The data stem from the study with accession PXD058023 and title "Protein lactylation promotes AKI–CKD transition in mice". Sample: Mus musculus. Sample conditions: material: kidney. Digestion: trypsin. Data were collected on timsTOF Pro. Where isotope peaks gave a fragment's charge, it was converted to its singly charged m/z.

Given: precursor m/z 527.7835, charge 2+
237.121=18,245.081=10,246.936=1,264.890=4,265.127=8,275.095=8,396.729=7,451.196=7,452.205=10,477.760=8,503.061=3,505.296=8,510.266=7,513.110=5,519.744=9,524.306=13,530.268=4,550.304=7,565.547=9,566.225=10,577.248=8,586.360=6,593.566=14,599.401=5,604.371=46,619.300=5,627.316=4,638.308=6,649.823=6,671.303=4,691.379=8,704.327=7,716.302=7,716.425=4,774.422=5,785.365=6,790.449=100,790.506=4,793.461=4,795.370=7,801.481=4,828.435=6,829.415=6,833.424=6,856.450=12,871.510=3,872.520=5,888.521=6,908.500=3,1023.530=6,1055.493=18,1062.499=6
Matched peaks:
* 237.121 = a2
* 451.196 = b3
* 505.296 = y4
* 586.360 = y5-H2O
* 604.371 = y5
* 790.449 = y6
* 833.424 = b6-H2O
First choice: TYWVSK(hib)GK - long shot, 25% / TYWVSKGK(hib) - long shot, 5%
Positional isomers that this scan does not fully resolve.